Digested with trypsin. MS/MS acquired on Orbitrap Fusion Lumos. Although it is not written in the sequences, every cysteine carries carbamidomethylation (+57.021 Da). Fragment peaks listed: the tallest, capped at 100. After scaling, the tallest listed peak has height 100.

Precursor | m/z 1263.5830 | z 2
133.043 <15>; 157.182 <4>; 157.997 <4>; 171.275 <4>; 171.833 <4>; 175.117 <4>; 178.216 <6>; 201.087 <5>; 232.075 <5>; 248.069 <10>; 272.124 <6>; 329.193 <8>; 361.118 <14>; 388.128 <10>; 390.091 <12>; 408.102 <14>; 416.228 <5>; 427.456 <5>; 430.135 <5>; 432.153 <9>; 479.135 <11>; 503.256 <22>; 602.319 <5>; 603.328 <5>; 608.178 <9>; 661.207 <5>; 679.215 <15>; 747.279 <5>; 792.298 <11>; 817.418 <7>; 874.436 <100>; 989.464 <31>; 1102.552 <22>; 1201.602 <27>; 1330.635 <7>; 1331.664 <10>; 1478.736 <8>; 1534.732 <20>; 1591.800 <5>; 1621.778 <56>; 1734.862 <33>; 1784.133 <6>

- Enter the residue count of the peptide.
  Residue count: 24.

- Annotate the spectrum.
  175.117 (y1 +R), 329.193 (y3 +GP), 416.228 (y4 +S), 503.256 (y5 +S), 602.319 (y6 +V), 817.418 (y8 +SQ), 874.436 (y9 +G), 989.464 (y10 +D), 1102.552 (y11 +I), 1201.602 (y12 +V), 1534.732 (y15 +GFE), 1621.778 (y16 +S), 1734.862 (y17 +L), 248.069 (b2 +CS), 408.102 (b3 +C), 479.135 (b4 +A), 608.178 (b5 +E), 679.215 (b6 +A), 792.298 (b7 +L), 390.091 (b3-H2O), 661.207 (b6-H2O), 133.043 (a1), 201.087 (int. AE), 232.075 (int. CA), 272.124 (int. AEA), 361.118 (int. CAE), 432.153 (int. CAEA)

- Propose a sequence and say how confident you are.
  CSCAEALLSGFEVIDGSQVSSGPR
Conf.: high, 99%